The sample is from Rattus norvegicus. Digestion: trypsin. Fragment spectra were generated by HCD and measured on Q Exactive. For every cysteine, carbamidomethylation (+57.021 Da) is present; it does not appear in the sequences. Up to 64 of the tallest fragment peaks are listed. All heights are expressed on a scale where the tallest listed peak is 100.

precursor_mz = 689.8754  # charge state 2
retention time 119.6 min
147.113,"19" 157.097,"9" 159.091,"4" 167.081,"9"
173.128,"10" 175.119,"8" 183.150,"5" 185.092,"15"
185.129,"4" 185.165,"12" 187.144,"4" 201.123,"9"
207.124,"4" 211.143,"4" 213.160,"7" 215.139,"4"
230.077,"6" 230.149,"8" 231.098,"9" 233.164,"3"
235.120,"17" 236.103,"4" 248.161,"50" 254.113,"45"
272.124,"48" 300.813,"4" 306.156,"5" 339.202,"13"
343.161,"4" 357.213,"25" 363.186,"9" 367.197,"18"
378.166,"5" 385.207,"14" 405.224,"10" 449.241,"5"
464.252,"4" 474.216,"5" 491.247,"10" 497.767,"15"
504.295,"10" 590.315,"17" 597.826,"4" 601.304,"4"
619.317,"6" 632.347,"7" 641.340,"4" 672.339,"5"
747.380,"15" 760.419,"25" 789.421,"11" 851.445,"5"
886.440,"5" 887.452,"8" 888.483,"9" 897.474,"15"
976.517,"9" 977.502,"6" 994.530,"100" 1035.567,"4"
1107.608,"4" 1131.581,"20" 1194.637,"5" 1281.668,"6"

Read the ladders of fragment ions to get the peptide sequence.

The precursor, m/z 689.8754 with charge state 2+, has neutral mass 1377.736 Da.

y series, reading in from the C-terminus, initial value water plus a proton (19.018):
y1 147.113: +128.095 = K
y2 248.161: +101.048 = T
y3 363.186: +115.025 = D
y4 491.247: +128.061 = Q
y5 590.315: +99.068 = V
y7 760.419: +170.104 = a gap that fits A + V, or G + L/I (order open)
y8 897.474: +137.055 = H
y9 994.530: +97.056 = P
y10 1107.608: +113.078 = L/I
y11 1194.637: +87.029 = S
y12 1281.668: +87.031 = S
Gap between the last y ion and the whole peptide (MH+): 97.08 = P

For the b series, read from the N-terminus and start from a proton (1.007):
b2 185.092: +184.085 = a gap that fits P + S (order open)
b3 272.124: +87.032 = S
b4 385.207: +113.083 = L/I
b6 619.317: +234.110 = a gap that fits A + Y, or F + S, or H + P (order open)
b8 789.421: +170.104 = a gap that fits A + V, or G + L/I (order open)
b9 888.483: +99.062 = V
b11 1131.581: +243.098 = a gap that fits D + Q, or E + N, or G + W (order open)
Between the last b ion and the whole peptide (MH+ - H2O): 229.15 = a gap that fits K + T (order open)

Sequence with mass gaps: PSSLPH(170.104 Da)VQDTK. Mass does not tell L from I, so L stands for either.

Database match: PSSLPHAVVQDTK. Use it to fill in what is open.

The gap of 170.104 is AV, calculated 170.106.
Total: 1377.725 Da calculated, 1377.736 Da from the precursor.

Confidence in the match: 90%
Fragment ions: 994.530 -> y9 | 248.161 -> y2 | 272.124 -> b3 | 254.113 -> b3-H2O | 357.213 -> a4 | 760.419 -> y7 | 1131.581 -> b11 | 147.113 -> y1 | 367.197 -> b4-H2O | 235.120 -> int. PH | 590.315 -> y5 | 497.767 -> y9++ | 185.092 -> b2 | 897.474 -> y8 | 385.207 -> b4 | 789.421 -> b8 | 491.247 -> y4 | 405.224 -> int. PHAV | 173.128 -> int. SL-CO | 888.483 -> b9 | 157.097 -> a2 | 363.186 -> y3 | 976.517 -> y9-H2O | 167.081 -> b2-H2O | 201.123 -> int. SL | 230.149 -> y2-H2O | 632.347 -> int. PHAVVQ | 619.317 -> b6 | 1281.668 -> y12 | 977.502 -> y9-NH3 | 474.216 -> y4-NH3 | 672.339 -> b7-H2O | 306.156 -> int. PHA | 1194.637 -> y11 | 183.150 -> int. LP-CO | 449.241 -> y8++ | 211.143 -> int. LP | 464.252 -> b5-H2O | 343.161 -> int. VQD | 207.124 -> int. PH-CO | 1107.608 -> y10 | 601.304 -> b6-H2O | 597.826 -> y11++ | 641.340 -> y12++